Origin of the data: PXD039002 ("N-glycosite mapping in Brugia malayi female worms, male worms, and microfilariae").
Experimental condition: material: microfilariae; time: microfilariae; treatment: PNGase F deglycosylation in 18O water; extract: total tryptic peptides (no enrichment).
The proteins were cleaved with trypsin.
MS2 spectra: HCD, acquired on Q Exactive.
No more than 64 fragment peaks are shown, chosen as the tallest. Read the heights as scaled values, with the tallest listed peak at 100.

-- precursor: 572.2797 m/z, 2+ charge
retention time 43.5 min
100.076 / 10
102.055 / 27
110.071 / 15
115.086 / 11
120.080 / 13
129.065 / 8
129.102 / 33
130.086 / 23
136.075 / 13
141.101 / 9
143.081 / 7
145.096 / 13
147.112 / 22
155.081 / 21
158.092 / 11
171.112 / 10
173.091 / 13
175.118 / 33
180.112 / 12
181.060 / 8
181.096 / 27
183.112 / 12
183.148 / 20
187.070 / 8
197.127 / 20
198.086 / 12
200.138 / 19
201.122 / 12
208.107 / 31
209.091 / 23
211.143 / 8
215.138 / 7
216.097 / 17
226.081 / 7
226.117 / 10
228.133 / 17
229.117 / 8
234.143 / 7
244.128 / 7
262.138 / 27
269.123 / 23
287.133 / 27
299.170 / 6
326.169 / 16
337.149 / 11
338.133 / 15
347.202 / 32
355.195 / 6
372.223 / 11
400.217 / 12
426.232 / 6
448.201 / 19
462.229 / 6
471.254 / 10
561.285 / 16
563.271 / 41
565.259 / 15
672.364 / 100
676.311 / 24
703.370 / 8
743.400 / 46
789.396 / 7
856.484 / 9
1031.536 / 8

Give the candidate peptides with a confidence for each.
{"QPEIDLGEDK": 0.99}

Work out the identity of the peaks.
{"immonium E": 102.055, "y1-H2O": 129.102, "y1-NH3": 130.086, "y1": 147.112, "b2-H2O": 208.107, "b2-NH3": 209.091, "b2": 226.117, "y2-H2O": 244.128, "y2": 262.138, "b3-H2O": 337.149, "b3-NH3": 338.133, "y4": 448.201, "y5": 561.285, "p-H2O^2": 563.271, "b5-H2O": 565.259, "y6": 676.311, "y7": 789.396}

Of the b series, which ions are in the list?
b2.

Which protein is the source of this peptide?
arginine kinase (Bm4166, A0A0H5S497), residues 107 to 116.

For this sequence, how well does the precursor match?
Calc. m/z 572.2800, error -0.6 ppm.

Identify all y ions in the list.
y1, y2, y4, y5, y6 and y7.